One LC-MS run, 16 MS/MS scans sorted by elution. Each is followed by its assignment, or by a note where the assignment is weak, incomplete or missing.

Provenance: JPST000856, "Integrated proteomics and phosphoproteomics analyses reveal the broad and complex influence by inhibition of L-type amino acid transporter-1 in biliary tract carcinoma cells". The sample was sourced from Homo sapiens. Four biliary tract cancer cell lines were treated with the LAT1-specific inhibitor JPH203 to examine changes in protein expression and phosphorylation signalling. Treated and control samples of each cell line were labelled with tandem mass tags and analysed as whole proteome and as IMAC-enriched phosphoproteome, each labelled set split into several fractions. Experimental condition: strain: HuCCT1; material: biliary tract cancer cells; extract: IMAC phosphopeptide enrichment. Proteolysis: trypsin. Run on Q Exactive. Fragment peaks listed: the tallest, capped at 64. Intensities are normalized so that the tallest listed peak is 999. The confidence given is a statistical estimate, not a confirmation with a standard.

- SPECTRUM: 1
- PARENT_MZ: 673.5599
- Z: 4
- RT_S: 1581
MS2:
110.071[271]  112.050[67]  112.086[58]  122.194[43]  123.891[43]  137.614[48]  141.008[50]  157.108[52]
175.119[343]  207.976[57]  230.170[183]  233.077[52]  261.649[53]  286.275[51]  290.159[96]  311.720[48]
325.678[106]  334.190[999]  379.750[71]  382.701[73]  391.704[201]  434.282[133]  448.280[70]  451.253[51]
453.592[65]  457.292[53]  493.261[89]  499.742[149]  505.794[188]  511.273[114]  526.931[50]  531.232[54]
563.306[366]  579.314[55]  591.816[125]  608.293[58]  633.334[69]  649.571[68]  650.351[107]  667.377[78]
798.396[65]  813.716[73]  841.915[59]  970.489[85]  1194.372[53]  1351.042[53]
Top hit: none found
Observed mass: 2690.210 Da

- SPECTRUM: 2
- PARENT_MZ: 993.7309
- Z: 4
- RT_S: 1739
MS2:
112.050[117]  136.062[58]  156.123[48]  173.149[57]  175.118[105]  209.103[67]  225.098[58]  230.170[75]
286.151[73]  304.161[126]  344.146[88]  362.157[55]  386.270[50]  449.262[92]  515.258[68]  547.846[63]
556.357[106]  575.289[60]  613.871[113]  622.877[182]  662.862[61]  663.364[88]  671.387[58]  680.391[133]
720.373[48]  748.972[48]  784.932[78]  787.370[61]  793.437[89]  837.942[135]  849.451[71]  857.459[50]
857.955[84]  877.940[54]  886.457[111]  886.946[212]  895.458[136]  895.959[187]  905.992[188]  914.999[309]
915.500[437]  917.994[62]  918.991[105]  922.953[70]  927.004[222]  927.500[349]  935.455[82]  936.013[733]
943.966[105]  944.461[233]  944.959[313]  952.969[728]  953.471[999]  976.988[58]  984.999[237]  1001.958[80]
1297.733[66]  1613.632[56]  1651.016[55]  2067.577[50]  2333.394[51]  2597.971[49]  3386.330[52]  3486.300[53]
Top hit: unassigned
Observed mass: 3970.894 Da

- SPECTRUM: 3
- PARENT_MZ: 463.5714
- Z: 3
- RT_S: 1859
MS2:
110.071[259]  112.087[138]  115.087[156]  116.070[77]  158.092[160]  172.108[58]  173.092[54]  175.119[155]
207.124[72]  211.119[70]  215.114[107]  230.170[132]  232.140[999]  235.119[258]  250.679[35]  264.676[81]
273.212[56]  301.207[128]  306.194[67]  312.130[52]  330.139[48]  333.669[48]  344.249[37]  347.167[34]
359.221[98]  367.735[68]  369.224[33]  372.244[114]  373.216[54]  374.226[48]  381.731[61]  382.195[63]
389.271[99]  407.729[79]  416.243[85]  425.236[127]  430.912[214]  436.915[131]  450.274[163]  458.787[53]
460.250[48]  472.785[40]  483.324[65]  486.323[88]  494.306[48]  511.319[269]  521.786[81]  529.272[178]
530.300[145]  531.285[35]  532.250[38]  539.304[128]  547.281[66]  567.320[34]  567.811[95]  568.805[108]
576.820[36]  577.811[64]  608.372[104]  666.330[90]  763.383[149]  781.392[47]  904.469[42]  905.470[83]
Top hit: no peptide assigned
Observed mass: 1387.692 Da

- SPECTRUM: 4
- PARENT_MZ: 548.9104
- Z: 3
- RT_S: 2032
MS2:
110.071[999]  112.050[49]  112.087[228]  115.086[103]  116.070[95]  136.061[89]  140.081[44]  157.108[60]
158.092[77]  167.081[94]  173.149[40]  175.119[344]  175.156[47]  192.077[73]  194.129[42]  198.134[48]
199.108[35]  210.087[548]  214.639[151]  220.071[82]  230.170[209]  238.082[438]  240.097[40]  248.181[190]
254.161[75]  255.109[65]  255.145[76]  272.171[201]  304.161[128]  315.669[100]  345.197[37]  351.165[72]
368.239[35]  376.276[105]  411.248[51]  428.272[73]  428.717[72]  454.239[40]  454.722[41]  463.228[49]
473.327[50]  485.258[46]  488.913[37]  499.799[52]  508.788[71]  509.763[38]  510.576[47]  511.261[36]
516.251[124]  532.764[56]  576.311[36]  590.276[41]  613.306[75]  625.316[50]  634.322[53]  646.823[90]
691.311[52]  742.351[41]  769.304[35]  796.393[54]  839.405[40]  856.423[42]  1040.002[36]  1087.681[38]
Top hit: unidentified
Observed mass: 1643.709 Da

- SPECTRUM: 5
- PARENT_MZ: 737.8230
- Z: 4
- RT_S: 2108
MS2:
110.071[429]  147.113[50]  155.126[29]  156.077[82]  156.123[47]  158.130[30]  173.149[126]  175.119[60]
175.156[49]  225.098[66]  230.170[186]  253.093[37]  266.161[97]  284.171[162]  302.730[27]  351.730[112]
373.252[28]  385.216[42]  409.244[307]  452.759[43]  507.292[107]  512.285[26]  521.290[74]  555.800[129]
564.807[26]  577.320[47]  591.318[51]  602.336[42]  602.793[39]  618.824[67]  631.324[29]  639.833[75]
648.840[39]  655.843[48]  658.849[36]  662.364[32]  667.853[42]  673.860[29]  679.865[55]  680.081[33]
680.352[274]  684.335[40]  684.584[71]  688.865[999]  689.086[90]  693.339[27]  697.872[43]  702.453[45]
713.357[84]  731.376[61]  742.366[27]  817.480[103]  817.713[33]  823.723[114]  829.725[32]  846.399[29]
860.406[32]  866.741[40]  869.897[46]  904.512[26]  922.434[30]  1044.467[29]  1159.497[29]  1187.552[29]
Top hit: unassigned
Observed mass: 2947.263 Da

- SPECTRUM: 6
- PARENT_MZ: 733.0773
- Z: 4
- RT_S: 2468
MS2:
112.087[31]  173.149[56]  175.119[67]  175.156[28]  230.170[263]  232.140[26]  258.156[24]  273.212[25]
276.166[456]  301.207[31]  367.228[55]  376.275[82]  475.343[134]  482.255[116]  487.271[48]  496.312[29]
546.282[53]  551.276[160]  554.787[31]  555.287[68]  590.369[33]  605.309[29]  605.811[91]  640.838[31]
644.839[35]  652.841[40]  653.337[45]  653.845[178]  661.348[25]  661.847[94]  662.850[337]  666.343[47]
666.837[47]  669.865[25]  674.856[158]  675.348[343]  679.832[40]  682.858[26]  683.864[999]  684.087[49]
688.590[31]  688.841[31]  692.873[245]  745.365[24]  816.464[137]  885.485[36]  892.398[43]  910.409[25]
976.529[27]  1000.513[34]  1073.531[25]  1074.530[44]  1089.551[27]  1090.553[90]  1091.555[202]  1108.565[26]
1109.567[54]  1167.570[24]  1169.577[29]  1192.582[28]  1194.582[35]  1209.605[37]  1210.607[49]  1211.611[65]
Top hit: not identified
Observed mass: 2928.280 Da

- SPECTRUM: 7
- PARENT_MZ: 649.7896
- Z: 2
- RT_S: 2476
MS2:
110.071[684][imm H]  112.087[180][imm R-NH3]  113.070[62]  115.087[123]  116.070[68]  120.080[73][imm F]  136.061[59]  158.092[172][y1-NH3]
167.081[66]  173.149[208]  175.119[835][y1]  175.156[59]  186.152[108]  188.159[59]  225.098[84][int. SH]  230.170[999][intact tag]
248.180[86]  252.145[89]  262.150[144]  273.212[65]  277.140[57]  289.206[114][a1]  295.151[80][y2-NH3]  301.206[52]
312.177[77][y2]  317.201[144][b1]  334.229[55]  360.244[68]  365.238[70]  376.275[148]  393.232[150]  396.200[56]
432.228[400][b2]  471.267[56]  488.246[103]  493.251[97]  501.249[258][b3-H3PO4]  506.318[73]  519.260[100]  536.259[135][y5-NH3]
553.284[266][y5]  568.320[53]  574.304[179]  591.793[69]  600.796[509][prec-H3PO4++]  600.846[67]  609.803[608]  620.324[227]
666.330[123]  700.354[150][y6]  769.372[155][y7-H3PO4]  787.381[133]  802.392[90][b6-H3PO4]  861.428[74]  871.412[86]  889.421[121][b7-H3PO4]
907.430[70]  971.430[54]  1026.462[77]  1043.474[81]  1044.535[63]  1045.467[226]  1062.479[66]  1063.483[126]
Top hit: (tmt)-SDS(ph)FPGSHR - 98%
Mods: a TMT 6/10/11-plex tag on the N-terminus and phosphorylation on S3 | Chemical formula: C49[13C]4H81N15[15N]O20P | Monoisotopic mass: 1297.5655 Da | Precursor mass error: -0.7 ppm | Observed mass: 1297.565 Da

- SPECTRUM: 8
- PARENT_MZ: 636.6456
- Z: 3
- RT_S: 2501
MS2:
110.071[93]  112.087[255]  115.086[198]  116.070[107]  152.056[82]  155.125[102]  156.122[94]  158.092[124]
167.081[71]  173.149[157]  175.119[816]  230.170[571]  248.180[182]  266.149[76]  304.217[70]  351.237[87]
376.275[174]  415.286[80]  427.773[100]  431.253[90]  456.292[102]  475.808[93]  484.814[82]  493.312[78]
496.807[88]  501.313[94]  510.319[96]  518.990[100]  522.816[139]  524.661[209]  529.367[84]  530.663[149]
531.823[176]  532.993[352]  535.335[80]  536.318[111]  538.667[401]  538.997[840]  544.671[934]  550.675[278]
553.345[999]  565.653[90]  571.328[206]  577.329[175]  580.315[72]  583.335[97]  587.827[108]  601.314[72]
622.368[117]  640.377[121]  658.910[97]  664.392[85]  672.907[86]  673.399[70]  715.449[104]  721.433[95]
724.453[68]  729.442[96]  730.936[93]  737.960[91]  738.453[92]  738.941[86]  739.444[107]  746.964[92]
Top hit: no reliable match
Observed mass: 1906.915 Da

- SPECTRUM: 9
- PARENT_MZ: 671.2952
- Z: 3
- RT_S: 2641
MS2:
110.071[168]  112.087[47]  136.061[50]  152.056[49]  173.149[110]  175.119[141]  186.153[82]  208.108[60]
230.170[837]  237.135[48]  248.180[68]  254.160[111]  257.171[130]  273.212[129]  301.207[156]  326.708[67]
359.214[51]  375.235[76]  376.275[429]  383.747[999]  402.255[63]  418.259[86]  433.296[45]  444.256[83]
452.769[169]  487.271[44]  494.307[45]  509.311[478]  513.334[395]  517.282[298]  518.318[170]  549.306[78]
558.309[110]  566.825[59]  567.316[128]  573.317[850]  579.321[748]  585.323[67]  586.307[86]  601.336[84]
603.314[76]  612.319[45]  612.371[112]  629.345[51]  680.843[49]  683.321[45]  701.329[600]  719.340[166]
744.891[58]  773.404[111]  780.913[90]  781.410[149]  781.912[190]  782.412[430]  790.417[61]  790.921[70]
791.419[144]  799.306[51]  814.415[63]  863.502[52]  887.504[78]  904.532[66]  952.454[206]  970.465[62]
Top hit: none found
Observed mass: 2010.864 Da

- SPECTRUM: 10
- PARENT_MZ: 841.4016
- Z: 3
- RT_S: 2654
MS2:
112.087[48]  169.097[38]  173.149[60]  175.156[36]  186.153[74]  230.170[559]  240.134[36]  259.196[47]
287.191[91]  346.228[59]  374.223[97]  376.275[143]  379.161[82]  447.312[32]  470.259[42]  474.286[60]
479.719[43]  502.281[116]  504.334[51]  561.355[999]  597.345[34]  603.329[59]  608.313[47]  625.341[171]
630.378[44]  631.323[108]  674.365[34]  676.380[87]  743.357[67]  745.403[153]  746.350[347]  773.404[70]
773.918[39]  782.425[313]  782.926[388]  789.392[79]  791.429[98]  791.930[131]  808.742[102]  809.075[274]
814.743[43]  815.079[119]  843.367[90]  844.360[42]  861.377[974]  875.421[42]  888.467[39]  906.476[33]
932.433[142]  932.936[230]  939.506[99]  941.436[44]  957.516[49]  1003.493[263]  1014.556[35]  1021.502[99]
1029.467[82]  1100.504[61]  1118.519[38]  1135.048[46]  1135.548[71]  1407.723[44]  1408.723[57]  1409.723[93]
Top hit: none found
Observed mass: 2521.183 Da

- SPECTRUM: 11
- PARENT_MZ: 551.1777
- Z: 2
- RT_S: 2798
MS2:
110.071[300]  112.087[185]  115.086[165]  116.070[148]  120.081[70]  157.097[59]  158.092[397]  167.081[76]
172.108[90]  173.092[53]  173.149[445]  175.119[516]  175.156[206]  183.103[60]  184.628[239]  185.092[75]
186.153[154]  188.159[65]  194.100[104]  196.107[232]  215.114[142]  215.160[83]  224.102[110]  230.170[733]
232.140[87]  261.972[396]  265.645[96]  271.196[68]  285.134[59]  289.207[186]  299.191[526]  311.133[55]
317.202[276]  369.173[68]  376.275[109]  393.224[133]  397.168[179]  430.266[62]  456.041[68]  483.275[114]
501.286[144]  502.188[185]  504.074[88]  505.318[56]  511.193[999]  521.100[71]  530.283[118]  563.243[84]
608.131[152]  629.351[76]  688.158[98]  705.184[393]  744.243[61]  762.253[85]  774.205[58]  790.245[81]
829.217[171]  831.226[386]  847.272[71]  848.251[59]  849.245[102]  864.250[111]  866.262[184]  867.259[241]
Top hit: not identified
Observed mass: 1100.341 Da

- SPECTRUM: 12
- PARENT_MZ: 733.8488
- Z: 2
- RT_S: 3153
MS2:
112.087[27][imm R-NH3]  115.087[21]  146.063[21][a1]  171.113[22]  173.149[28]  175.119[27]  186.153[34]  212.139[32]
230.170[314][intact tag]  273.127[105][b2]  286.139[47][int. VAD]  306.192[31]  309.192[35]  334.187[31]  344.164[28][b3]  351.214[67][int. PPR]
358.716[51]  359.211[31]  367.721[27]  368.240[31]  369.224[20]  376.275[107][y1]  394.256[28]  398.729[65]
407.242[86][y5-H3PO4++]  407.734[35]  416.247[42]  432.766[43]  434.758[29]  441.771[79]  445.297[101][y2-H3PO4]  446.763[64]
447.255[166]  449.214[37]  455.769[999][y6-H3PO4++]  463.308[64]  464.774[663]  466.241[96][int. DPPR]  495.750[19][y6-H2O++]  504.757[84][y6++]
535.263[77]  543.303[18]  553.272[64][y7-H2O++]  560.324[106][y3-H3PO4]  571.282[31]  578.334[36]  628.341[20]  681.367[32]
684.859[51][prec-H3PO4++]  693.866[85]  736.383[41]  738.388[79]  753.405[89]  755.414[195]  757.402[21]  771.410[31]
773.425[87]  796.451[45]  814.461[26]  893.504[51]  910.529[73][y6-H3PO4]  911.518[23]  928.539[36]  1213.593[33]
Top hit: (ac)-MVADPPRDS(ph)K(tmt) - 90%
Mods: acetylation on the N-terminus, phosphorylation on S9 and a TMT 6/10/11-plex tag on K10 | Chemical formula: C56[13C]4H101N15[15N]O22PS | Monoisotopic mass: 1465.6839 Da | Precursor mass error: -0.6 ppm | Observed mass: 1465.683 Da

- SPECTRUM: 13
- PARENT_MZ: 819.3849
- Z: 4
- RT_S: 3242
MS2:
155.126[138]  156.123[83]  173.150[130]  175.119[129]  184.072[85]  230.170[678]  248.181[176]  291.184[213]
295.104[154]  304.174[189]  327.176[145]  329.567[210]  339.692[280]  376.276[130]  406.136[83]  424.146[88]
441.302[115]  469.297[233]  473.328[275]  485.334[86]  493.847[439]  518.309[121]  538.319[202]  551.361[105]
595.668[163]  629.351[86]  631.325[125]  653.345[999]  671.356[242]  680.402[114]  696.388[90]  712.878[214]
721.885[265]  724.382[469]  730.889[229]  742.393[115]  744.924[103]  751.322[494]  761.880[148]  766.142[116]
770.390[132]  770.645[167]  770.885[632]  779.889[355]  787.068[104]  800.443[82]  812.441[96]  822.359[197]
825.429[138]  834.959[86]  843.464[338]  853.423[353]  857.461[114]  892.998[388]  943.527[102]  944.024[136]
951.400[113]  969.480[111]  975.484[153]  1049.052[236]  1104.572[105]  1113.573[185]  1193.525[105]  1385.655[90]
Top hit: no reliable match
Observed mass: 3273.510 Da

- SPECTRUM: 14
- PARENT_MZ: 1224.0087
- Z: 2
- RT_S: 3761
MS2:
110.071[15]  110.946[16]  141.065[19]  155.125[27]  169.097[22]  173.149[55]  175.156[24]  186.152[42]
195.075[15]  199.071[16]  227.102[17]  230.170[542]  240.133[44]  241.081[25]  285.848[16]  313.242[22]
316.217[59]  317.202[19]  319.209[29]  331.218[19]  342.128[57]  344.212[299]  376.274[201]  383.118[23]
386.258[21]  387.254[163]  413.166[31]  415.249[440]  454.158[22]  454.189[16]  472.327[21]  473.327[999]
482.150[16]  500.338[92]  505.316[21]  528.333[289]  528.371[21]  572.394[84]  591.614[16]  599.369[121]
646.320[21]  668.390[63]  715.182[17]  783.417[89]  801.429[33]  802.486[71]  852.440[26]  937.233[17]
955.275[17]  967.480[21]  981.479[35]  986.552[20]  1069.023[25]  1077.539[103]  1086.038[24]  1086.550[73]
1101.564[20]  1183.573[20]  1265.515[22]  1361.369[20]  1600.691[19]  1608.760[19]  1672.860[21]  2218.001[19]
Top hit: unknown
Observed mass: 2446.003 Da

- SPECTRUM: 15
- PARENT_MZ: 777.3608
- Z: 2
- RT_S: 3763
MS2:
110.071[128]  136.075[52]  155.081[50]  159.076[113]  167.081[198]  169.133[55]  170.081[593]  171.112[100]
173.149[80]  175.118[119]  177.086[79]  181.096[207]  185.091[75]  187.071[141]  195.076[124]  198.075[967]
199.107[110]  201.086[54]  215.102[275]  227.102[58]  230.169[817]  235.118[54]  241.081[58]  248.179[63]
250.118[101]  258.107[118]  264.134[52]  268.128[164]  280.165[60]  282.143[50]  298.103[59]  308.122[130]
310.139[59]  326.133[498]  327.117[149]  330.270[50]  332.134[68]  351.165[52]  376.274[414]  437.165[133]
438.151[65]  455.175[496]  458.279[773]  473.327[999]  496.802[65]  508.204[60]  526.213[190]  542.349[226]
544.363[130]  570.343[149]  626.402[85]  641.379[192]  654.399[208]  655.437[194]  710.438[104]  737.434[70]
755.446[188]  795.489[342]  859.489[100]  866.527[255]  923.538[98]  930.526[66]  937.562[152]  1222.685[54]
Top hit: not identified
Observed mass: 1552.707 Da

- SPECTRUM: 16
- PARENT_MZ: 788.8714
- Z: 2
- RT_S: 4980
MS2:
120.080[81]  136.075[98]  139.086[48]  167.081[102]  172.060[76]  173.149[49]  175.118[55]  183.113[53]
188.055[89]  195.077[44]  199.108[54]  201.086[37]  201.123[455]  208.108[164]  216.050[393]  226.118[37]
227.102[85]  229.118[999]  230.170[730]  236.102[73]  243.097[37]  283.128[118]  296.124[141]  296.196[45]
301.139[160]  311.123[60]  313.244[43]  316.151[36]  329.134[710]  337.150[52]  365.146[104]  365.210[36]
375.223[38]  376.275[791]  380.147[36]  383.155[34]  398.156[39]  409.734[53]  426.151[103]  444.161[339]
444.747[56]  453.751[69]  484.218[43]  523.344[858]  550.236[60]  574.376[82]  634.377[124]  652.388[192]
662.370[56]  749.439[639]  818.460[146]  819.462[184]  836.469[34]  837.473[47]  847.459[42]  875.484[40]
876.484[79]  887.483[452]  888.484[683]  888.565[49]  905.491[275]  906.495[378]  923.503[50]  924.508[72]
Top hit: not identified
Observed mass: 1575.728 Da